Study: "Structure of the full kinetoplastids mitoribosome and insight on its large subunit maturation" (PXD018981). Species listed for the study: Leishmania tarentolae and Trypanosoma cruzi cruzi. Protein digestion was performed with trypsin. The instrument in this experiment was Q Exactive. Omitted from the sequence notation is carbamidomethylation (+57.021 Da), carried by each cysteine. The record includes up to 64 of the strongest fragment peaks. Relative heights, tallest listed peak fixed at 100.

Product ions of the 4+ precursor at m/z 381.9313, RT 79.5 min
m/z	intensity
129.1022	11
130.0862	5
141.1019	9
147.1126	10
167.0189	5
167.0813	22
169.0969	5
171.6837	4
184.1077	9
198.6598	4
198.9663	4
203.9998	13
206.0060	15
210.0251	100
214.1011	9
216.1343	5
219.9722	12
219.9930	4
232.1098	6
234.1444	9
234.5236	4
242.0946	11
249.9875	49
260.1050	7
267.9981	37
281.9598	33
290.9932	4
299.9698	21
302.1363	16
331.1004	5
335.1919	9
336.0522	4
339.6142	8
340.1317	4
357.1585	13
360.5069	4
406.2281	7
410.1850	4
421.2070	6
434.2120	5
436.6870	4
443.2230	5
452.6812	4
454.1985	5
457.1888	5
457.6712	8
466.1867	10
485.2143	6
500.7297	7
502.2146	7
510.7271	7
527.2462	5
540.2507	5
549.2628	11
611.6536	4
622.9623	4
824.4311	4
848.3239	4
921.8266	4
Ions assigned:
* 147.11 = y1 +K
* 234.14 = y2 +S
* 335.19 = y3 +T
* 406.23 = y4 +A
* 500.73 = y10 2+
* 549.26 = y11 2+ +P
* 260.11 = b2 +QM
* 357.16 = b3 +P
* 848.32 = b8
* 129.10 = y1-H2O
* 130.09 = y1-NH3
* 216.13 = y2-H2O
* 540.25 = y11-H2O 2+
* 242.09 = b2-H2O
* 340.13 = b3-NH3
* 410.19 = b4-H2O
* 232.11 = a2
Putative IDs:
1) QMPAPDVATVAATSK + a calcium ion in place of two protons (+37.947 Da) (site open)	strong
Observed mass: 1523.696 Da